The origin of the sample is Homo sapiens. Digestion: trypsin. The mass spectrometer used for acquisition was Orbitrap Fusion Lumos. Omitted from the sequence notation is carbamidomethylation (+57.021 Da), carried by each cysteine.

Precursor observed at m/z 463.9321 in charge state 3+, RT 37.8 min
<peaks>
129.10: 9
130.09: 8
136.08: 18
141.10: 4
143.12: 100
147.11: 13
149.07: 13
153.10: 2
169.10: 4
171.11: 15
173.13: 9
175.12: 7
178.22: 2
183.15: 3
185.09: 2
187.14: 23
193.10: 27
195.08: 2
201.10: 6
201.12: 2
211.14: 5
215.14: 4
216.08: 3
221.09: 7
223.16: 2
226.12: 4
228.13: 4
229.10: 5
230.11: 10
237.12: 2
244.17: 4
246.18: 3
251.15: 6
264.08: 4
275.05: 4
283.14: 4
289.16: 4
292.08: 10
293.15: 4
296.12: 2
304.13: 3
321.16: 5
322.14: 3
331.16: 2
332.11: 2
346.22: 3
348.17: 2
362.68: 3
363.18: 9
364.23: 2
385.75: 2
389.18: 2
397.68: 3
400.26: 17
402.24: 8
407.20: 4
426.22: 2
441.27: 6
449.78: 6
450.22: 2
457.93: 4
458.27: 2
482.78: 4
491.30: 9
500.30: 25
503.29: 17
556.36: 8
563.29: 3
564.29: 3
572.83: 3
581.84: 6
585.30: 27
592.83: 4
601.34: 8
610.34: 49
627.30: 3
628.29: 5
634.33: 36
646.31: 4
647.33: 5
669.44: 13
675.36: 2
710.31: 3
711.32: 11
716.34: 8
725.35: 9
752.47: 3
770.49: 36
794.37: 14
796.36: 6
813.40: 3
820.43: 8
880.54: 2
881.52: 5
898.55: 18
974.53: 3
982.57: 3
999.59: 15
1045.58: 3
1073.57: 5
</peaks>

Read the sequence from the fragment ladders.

Precursor record: m/z 463.9321 | charge 3+ | neutral mass 1388.774 Da.

y series read C-terminus first; origin at water plus a proton (19.018):
y1 147.11: +128.09 = K
y2 246.18: +99.07 = V
y4 400.26: +154.08 = possibly G + P
y5 556.36: +156.10 = R
y6 669.44: +113.08 = L/I
y7 770.49: +101.05 = T
y8 898.55: +128.06 = Q
y9 999.59: +101.04 = T
Subtract the last y ion from the whole peptide (MH+): 390.19 = a stretch that the mass alone does not identify

From the N-terminus, the b series, with one proton (1.007) as its origin:
b2 171.11: +170.10 = possibly A + V, or G + L/I
b3 228.13: +57.02 = G

Between the cleavages of b 228.13 and y 999.59, by the precursor mass: 163.07 = Y

Reading, N- to C-terminus: [170.10]GYTQTLR[154.08]VK (unresolved stretches are given as masses). Each L may be isoleucine.

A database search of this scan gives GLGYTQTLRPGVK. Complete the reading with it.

GL weighs 170.106, for the gap of 170.10.
PG weighs 154.074, for the gap of 154.08.
Whole peptide: calculated 1388.778 Da, measured 1388.774.

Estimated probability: 99%
Ion assignments:
- y1-H2O, 129.10
- y1-NH3, 130.09
- Imm-Y, 136.08
- a2, 143.12
- y1, 147.11
- b2-H2O, 153.10
- b2, 171.11
- TL-CO internal, 187.14
- GY-CO internal, 193.10
- TL internal, 215.14
- GY internal, 221.09
- b3, 228.13
- TQ internal, 230.11
- y2, 246.18
- GYT-H2O internal, 304.13
- GYT internal, 322.14
- TQT internal, 331.16
- y7++, 385.75
- y4, 400.26
- y8++, 449.78
- precursor-H2O+++, 457.93
- y9-H2O++, 491.30
- y9++, 500.30
- y5, 556.36
- b11-NH3++, 564.29
- y10-H2O++, 572.83
- y10++, 581.84
- y11-H2O++, 601.34
- y11++, 610.34
- y6, 669.44
- y7, 770.49
- y8-H2O, 880.54
- y8-NH3, 881.52
- y8, 898.55
- y9-NH3, 982.57
- y9, 999.59